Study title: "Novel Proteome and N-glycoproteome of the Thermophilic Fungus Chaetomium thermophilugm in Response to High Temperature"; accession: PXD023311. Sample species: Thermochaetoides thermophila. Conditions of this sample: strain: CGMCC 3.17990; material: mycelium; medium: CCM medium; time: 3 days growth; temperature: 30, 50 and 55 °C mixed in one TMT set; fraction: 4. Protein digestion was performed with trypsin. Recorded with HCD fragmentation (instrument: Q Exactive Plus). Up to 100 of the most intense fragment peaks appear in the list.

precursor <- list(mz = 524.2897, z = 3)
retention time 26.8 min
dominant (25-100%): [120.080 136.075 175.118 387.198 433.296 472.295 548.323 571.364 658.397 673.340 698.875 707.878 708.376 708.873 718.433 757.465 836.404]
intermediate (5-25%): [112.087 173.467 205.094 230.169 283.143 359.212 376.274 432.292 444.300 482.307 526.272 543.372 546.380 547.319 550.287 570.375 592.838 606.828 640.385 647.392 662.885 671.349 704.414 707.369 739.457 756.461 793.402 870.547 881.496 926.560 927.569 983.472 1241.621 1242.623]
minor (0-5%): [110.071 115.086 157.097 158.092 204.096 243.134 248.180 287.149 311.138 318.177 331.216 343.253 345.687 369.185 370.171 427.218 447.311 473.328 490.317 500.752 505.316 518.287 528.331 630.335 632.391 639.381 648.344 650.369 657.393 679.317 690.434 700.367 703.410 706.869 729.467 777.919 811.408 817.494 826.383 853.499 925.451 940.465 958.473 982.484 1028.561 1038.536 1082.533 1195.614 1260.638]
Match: (+229.16)-ELVFYFRPDR 0.99
Modified residues: a TMT 6/10/11-plex tag on the N-terminus; Formula: C72[13C]4H112N17[15N]O18; Monoisotopic mass: 1569.8507 Da; Explained intensity: 48%; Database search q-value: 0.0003; Protein: Metallo-beta-lactamase domain-containing protein (CTHT_0013210, G0S1D5); Location: 163-172; Measured neutral mass: 1569.847 Da; Residues the ladder does not order: P8-D9
Annotation:
R-NH3 immonium: 112.087
F immonium: 120.080
Y immonium: 136.075
y1-NH3: 158.092
y1: 175.118
cleaved tag: 230.169
FY-CO internal: 283.143
FY internal: 311.138
a1: 331.216
y5^2: 345.687
b1: 359.212
y3-H2O: 369.185
y3-NH3: 370.171
y3: 387.198
y6^2: 427.218
a2: 444.300
b2: 472.295
y7^2: 500.752
precursor-H2O^3: 518.287
y4-NH3: 526.272
a3: 543.372
y8^2: 550.287
b3: 571.364
b7^2: 592.838
y9^2: 606.828
y5-NH3: 673.340
a4: 690.434
b9^2: 698.875
b4: 718.433
y6-NH3: 836.404
a5: 853.499
b5: 881.496
y7-H2O: 982.484
y7-NH3: 983.472
b6: 1028.561
y8-NH3: 1082.533
y9-NH3: 1195.614